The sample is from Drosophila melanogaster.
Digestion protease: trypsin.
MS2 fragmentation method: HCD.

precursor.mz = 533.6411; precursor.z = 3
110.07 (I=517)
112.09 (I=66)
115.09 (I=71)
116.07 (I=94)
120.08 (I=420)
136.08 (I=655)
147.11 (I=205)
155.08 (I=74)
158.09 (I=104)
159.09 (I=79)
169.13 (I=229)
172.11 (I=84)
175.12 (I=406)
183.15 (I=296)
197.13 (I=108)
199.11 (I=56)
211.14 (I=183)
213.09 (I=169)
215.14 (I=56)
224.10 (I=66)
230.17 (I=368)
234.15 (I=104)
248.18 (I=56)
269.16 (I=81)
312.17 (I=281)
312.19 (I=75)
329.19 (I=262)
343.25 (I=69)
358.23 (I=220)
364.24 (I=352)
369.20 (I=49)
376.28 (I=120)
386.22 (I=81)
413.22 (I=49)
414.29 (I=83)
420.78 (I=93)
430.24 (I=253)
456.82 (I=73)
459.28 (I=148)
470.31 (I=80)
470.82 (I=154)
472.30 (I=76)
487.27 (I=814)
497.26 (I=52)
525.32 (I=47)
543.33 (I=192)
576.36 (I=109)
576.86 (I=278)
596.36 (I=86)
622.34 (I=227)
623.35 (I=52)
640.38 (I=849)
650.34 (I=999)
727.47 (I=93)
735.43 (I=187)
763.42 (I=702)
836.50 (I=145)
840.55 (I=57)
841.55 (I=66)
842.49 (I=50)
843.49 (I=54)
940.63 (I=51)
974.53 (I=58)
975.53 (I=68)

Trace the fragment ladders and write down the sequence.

Since the precursor at m/z 533.6411 has charge 3+, its neutral mass is 1597.901 Da.

y-ion ladder, read starting at the C-terminus, from H2O plus a proton (19.018):
y1 175.12: +156.10 = R
y3 329.19: +154.07 = a gap that may be G + P (this step gives no order)
y4 430.24: +101.05 = T
y5 543.33: +113.09 = L/I
y6 640.38: +97.05 = P
y8 836.50: +196.12 = a gap that may be P + V (this step gives no order)
From: last y ion; to: whole peptide (MH+); difference: 762.41 = an unread stretch

b ions in order from the N-terminus, measured from a proton (1.007):
b1 358.23: +357.22 = Q with the terminal +229.16
b2 487.27: +129.04 = E
b3 650.34: +163.07 = Y
b4 763.42: +113.08 = L/I

Reading, N- to C-terminus: [+229.1629]-QEYL[196.12 Da]PLT[154.07 Da]R (unresolved stretches are given as masses). Each L may be isoleucine.

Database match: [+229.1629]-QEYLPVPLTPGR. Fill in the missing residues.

196.12 = PV (calculated 196.121)
154.07 = PG (calculated 154.074)
Calculated mass 1597.903 Da; observed 1597.901 Da.

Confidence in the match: 99%
Fragment annotation: {"Imm-R-NH3": 112.09, "Imm-Y": 136.08, "internal-PG": 155.08, "y1-NH3": 158.09, "internal-PV-CO": 169.13, "y1": 175.12, "internal-LP-CO": 183.15, "internal-PV": 197.13, "internal-TP": 199.11, "internal-LP": 211.14, "internal-LT": 215.14, "intact tag": 230.17, "y3-NH3": 312.17, "internal-PLT": 312.19, "y3": 329.19, "b1": 358.23, "y4-NH3": 413.22, "y4": 430.24, "a2": 459.28, "b2": 487.27, "y5-H2O": 525.32, "y5": 543.33, "a3": 622.34, "y6-NH3": 623.35, "y6": 640.38, "b3": 650.34, "a4": 735.43, "b4": 763.42, "y8": 836.50}